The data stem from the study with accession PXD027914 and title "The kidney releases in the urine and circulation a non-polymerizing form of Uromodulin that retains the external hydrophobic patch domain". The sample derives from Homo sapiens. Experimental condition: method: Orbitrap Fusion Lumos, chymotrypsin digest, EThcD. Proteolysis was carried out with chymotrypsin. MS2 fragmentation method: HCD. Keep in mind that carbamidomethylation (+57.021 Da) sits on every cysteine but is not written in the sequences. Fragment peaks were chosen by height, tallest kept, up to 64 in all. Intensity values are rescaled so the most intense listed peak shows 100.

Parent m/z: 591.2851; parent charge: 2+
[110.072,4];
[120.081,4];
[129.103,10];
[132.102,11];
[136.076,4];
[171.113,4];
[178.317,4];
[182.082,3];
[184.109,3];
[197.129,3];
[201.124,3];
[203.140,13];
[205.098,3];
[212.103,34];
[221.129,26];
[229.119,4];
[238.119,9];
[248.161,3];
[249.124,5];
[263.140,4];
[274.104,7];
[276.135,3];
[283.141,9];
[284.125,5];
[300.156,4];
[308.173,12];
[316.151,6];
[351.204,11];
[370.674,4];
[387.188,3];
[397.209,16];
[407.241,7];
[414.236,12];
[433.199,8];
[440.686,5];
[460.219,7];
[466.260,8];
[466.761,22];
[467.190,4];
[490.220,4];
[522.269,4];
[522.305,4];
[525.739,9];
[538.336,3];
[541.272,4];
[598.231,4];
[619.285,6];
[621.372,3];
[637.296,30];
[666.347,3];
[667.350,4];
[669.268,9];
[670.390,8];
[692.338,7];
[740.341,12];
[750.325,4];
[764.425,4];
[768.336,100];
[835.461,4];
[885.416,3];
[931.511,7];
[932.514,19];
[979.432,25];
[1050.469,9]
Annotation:
132.102  y1 +L
203.140  y2 +A
414.236  y4 +PN
171.113  b2 +VA
308.173  b3 +H
407.241  b4 +V
522.269  b5 +D
637.296  b6 +D
768.336  b7 +M
433.199  b8++ +P
979.432  b9 +N
490.220  b9++
1050.469  b10 +A
525.739  b10++
300.156  y3-NH3
397.209  y4-NH3
619.285  b6-H2O
750.325  b7-H2O
740.341  a7
184.109  int(PN-CO)
212.103  int(PN)
283.141  int(PNA)
467.190  int(HVDD)
110.072  imm H
Assignment: VAHVDDMPNAL, 0.99
Modified residues: none
Calculated mass: 1180.5547 Da
Precursor mass error: +0.8 ppm
Matched intensity: 58%
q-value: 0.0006
Source protein: Hemoglobin subunit alpha (HBA1, P69905)
Protein positions: 71-81
Precursor neutral mass: 1180.556 Da
Residues whose order the peaks leave open: V1-A2